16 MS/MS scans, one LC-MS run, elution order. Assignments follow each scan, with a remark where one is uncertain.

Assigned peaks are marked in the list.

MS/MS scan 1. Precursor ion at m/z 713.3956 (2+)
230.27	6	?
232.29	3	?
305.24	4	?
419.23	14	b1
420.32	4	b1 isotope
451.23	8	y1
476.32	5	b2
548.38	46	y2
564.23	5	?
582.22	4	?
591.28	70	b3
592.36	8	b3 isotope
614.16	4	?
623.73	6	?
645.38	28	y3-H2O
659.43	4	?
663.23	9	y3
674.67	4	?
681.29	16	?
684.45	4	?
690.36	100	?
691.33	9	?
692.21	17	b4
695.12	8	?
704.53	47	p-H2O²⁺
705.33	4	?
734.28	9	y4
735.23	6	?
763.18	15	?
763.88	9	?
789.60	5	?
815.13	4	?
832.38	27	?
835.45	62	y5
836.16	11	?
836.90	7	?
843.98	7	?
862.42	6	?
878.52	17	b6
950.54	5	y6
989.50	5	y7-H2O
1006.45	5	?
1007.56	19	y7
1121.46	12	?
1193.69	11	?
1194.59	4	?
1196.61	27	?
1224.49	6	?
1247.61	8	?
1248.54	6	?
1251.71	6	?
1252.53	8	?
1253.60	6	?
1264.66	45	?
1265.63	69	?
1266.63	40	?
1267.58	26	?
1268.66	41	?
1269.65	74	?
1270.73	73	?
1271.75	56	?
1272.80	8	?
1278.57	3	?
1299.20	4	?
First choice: [TMTpro]-NGDTAS[Formyl]PK[TMTpro] (high, 90%)

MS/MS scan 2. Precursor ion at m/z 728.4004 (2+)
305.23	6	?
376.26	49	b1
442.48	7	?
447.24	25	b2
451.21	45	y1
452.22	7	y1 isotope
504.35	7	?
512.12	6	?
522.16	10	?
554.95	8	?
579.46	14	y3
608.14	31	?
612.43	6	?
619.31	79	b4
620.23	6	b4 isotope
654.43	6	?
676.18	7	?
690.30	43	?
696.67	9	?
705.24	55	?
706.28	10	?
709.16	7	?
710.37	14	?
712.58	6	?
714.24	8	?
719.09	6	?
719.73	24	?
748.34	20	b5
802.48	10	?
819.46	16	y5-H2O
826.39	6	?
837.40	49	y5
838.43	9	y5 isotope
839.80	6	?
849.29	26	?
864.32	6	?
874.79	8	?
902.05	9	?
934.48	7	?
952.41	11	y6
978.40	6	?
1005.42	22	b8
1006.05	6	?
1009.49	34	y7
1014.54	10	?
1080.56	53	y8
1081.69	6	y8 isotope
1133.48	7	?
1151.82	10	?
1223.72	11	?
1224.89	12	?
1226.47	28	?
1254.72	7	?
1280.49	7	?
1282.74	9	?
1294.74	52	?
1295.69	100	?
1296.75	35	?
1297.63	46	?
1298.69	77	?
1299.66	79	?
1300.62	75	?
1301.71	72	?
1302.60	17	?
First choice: [TMTpro]-AAGDET[Formyl]GAK[TMTpro] (high, 90%)

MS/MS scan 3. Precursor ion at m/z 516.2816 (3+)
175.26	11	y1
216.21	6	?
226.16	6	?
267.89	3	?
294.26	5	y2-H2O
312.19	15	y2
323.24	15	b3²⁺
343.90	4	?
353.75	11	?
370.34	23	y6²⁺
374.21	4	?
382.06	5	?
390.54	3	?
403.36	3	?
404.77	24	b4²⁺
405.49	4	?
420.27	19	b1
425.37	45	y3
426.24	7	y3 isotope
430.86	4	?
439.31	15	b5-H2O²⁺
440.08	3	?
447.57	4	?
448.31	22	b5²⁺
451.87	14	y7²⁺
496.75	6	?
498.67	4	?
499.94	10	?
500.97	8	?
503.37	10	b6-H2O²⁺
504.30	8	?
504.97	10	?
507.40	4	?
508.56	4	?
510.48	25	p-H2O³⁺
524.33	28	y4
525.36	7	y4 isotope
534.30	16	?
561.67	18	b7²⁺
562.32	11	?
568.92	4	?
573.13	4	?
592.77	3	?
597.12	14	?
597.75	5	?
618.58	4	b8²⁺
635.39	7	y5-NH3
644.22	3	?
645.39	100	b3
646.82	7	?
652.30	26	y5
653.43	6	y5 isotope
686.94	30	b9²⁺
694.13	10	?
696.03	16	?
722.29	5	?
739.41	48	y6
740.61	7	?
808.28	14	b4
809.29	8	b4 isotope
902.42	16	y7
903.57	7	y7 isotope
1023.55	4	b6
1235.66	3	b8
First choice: [TMTpro]-S[Formyl]PQYSQVIHR (high, 90%)

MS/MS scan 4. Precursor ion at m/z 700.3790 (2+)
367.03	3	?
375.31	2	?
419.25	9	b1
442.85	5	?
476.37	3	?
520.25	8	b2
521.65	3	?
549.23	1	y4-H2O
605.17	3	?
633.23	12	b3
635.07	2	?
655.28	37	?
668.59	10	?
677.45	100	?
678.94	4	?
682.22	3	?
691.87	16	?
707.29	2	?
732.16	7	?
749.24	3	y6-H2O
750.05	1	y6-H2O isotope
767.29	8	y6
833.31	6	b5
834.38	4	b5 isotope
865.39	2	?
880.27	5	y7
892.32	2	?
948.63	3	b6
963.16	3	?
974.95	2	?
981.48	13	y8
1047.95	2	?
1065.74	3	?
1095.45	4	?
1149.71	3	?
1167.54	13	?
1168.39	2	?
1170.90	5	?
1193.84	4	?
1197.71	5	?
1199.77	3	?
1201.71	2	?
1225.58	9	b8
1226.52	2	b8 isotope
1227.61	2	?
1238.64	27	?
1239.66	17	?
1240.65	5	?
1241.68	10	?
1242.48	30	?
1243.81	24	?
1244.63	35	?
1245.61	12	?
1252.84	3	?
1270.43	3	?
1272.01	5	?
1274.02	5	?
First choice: [TMTpro]-NTIVTS[Formyl]YNR (high, 85%)

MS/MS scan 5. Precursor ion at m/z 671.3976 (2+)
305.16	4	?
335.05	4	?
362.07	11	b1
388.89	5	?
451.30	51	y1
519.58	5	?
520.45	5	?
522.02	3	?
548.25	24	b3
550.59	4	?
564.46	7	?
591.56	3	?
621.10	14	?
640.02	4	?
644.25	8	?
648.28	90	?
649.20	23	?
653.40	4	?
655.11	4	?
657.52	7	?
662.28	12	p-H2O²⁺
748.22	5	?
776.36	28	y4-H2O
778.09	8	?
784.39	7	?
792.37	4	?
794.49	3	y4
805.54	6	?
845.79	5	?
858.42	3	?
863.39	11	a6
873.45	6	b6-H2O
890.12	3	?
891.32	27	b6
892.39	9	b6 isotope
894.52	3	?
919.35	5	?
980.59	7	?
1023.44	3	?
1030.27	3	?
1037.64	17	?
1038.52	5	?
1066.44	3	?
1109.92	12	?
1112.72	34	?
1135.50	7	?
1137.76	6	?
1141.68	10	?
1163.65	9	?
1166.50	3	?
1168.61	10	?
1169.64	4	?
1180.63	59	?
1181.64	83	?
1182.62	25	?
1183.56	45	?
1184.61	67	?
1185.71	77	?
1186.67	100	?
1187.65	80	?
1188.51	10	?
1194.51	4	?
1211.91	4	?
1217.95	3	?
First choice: [TMTpro]-GGETT[Formyl]LK[TMTpro] (low, 40%)

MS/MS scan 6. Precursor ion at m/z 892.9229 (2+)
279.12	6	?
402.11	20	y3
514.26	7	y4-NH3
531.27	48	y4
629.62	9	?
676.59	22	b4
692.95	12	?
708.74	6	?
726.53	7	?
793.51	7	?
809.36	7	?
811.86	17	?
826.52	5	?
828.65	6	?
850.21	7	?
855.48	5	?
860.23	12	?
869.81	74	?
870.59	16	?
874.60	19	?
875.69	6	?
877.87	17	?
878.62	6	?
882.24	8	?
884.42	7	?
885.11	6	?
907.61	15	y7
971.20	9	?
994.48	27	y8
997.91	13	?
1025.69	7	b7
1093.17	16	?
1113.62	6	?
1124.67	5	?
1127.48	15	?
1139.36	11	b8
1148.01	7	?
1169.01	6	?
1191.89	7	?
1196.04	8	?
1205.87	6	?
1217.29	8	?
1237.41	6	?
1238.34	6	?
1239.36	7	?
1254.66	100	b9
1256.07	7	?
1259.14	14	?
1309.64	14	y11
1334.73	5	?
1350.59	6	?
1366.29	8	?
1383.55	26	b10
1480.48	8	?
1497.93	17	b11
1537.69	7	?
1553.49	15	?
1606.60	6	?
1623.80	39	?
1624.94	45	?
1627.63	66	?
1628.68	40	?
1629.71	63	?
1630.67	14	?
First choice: [TMTpro]-GNAES[Formyl]SFNDENLR (high, 85%); or [TMTpro]-GNAESS[Formyl]FNDENLR (very low, 5%)
Too few site-determining ions to place the modification firmly.

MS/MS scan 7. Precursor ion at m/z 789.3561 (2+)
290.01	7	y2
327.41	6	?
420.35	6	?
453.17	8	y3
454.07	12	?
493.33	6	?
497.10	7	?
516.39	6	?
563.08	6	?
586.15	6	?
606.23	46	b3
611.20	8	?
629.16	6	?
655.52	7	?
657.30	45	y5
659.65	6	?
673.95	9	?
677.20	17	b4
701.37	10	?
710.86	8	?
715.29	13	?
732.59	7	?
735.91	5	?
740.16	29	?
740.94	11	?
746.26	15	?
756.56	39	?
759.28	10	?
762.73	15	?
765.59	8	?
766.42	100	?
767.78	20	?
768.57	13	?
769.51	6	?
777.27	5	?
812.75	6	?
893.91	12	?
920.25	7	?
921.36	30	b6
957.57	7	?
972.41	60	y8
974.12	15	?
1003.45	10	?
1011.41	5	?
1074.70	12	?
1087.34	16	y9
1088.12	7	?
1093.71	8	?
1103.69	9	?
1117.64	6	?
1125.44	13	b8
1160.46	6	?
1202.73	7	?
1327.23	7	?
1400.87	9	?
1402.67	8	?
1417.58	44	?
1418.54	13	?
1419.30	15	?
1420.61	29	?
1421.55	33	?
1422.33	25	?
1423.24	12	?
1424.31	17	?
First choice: [TMTpro]-ADDADEFGYS[Formyl]R (high, 85%)

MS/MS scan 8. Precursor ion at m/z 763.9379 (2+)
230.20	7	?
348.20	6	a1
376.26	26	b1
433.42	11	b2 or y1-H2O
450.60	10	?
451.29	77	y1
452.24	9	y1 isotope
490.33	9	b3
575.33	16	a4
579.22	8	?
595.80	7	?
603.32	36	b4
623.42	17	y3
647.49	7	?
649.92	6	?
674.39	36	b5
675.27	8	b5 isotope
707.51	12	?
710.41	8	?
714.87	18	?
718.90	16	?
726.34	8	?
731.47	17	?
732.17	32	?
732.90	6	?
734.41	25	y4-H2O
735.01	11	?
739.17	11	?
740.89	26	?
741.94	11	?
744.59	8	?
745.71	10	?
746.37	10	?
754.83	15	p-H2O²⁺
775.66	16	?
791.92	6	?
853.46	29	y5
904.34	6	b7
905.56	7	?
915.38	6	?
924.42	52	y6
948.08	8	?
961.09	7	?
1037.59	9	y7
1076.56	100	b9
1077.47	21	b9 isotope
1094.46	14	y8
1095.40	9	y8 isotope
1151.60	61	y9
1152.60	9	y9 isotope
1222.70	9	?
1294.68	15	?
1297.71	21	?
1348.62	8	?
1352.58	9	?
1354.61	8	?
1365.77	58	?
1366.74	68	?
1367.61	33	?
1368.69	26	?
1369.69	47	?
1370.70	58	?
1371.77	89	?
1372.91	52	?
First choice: [TMTpro]-AGGLATT[Formyl]GDK[TMTpro] (high, 85%)

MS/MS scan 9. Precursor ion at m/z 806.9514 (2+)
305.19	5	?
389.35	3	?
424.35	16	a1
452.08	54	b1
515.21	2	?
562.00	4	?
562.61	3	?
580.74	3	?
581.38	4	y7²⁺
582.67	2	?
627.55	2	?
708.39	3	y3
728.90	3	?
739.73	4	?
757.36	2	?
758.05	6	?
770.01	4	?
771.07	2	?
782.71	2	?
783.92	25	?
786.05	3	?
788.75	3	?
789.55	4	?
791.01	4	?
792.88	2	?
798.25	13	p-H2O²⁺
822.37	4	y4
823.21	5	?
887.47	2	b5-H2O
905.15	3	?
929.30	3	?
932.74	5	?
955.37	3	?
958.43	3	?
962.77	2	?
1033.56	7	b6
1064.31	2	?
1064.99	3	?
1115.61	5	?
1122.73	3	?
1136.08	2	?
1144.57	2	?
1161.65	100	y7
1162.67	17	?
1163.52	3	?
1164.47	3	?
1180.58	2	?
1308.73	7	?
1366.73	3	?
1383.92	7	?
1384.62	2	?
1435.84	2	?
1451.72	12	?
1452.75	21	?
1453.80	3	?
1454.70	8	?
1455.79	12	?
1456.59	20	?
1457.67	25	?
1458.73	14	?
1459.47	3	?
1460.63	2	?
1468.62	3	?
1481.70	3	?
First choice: [TMTpro]-FPNQNQT[Formyl]K[TMTpro] (high, 90%)

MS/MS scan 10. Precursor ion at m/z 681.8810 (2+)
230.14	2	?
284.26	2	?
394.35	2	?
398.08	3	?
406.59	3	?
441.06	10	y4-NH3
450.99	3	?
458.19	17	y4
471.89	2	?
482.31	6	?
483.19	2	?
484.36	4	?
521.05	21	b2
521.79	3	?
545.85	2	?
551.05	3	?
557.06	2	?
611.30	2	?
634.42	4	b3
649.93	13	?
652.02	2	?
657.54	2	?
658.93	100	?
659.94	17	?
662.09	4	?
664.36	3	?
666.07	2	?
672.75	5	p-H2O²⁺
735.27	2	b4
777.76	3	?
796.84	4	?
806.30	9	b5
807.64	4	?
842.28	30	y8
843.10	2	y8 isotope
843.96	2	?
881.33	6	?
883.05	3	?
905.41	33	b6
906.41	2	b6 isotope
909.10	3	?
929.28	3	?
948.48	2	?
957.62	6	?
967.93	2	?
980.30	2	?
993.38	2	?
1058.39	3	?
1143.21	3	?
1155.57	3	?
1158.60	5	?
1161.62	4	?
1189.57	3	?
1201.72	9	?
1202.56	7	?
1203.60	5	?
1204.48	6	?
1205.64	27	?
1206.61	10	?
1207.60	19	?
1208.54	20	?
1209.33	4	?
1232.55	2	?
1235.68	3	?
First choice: [TMTpro]-TDLTAVPAS[Formyl]R (high, 85%)

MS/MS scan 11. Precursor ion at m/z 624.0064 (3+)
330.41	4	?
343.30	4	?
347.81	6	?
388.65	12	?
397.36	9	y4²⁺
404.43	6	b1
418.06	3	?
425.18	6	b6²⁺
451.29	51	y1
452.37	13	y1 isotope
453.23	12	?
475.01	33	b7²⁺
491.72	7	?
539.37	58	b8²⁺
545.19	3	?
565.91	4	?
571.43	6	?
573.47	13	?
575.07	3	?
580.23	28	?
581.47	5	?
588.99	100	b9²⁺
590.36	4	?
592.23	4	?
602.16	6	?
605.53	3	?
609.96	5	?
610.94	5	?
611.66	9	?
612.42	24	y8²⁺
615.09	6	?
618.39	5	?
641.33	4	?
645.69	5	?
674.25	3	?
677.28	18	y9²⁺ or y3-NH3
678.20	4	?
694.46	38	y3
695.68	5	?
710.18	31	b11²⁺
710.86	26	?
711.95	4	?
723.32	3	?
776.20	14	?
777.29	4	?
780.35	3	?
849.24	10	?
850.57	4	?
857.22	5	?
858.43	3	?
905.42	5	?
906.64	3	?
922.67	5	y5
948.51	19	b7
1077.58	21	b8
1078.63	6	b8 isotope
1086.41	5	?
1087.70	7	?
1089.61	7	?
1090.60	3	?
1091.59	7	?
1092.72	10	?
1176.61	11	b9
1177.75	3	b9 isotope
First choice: [TMTpro]-VGGT[Formyl]SDVEVNEK[TMTpro] (low, 50%); or [TMTpro]-VGGTS[Formyl]DVEVNEK[TMTpro] (very low, 25%)
Too few site-determining ions to place the modification firmly.

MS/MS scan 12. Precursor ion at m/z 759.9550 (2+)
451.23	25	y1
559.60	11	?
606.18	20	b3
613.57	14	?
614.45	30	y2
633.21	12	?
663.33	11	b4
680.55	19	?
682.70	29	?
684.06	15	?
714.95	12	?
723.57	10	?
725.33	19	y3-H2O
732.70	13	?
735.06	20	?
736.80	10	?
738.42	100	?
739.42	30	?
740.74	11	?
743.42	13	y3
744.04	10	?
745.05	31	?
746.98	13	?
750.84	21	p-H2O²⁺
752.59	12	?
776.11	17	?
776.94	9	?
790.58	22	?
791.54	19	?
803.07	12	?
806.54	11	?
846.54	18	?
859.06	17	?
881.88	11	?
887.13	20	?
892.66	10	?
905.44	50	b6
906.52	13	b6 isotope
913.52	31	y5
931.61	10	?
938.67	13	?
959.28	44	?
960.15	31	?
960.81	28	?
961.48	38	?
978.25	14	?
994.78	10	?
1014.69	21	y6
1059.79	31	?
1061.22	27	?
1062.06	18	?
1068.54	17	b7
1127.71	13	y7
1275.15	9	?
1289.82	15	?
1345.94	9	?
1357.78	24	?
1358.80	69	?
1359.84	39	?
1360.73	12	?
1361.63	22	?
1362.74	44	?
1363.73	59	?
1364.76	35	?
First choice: [TMTpro]-SLTGIEYK[TMTpro] (very high, 99%)

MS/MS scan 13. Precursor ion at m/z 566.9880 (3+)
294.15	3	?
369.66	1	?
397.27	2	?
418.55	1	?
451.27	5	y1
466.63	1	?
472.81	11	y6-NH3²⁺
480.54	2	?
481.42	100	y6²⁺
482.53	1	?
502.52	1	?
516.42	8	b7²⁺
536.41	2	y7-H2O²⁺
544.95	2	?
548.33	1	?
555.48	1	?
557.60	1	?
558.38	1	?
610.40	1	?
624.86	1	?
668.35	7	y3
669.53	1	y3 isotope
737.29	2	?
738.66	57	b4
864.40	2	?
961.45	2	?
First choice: [TMTpro]-ASFQPPVCNK[TMTpro] (very high, 99%)

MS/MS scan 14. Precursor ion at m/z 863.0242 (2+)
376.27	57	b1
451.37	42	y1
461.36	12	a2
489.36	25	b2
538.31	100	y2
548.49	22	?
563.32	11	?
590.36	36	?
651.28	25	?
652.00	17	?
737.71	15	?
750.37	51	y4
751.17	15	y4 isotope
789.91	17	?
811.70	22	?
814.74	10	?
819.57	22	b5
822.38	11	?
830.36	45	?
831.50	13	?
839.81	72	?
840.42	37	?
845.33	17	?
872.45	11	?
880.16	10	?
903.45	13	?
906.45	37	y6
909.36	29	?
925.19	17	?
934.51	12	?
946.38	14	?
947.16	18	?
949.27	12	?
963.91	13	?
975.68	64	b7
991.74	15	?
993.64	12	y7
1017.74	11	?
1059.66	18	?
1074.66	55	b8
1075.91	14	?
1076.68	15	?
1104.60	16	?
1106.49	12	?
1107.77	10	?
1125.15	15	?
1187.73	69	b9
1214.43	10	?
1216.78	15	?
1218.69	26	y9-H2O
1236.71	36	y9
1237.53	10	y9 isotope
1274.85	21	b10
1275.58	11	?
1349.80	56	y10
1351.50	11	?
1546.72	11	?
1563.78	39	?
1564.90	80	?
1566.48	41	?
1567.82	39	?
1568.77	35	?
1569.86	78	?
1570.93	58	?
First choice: [TMTpro]-AIS[Formyl]QSGVVISK[TMTpro] (high, 85%)

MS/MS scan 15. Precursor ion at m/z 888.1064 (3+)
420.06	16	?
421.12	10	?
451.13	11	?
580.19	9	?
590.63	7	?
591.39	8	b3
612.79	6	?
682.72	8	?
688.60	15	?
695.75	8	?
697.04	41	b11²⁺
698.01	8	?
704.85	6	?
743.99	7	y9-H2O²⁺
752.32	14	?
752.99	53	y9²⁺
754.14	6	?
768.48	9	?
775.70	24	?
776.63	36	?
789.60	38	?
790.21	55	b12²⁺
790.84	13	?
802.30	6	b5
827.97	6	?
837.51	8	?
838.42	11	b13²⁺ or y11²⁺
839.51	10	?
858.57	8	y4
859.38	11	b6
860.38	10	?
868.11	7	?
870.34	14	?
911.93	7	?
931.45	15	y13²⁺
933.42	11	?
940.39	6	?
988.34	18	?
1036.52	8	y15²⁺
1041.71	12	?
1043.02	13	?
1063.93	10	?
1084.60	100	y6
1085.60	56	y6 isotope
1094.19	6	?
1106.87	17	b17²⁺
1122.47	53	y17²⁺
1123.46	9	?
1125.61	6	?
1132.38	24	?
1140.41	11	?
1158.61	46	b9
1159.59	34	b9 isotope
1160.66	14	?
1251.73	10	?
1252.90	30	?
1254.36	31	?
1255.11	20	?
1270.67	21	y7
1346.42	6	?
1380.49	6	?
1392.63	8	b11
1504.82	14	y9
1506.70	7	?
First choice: [TMTpro]-N[Deamidated]GNPNGEGLPHWPEYDEK[TMTpro] (low, 50%); or [TMTpro]-NGN[Deamidated]PNGEGLPHWPEYDEK[TMTpro] (very low, 30%); or [TMTpro]-NGNPN[Deamidated]GEGLPHWPEYDEK[TMTpro] (very low, 15%)
Too few site-determining ions to place the modification firmly.

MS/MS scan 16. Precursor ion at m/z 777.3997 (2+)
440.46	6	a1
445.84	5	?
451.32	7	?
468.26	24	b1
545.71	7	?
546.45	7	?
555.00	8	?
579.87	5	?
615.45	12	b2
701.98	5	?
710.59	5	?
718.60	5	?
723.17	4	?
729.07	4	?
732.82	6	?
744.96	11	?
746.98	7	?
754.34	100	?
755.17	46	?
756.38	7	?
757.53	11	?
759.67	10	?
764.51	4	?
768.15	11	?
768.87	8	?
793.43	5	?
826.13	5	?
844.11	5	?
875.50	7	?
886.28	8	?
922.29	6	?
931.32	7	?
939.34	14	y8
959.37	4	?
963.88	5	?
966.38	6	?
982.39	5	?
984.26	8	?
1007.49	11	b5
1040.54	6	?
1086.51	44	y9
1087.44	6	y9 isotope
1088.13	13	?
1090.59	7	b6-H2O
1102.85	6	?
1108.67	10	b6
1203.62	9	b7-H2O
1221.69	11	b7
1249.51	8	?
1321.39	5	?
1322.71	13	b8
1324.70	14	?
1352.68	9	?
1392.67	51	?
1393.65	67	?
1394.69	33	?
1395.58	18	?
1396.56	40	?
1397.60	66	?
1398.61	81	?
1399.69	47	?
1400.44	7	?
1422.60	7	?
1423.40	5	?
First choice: [TMTpro]-YFNS[Formyl]YTLTGR (high, 85%)

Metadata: Sample organism: Mus musculus. A TMTpro 16-plex reference sample built from liver proteomes of eight genetically divergent mouse strains serves as a standard to measure reporter-ion interference, using peptides carrying strain-specific missense variants. The same mixed standard was injected in triplicate with three acquisition methods (high-resolution MS2, SPS-MS3, real-time-search MS3), each with and without FAIMS ion mobility. Mouse liver proteins digested with trypsin, peptides labelled with TMTpro 16-plex, pooled 1:1 across channels, C18 SPE; Orbitrap Eclipse LC-MS with hrMS2, SPS-MS3 or RTS-MS3 acquisition, with or without FAIMS. The enzyme used for digestion was trypsin. The instrument was Orbitrap Eclipse, and the fragmentation method was CID. Expect fragment mass errors of up to 0.5 m/z.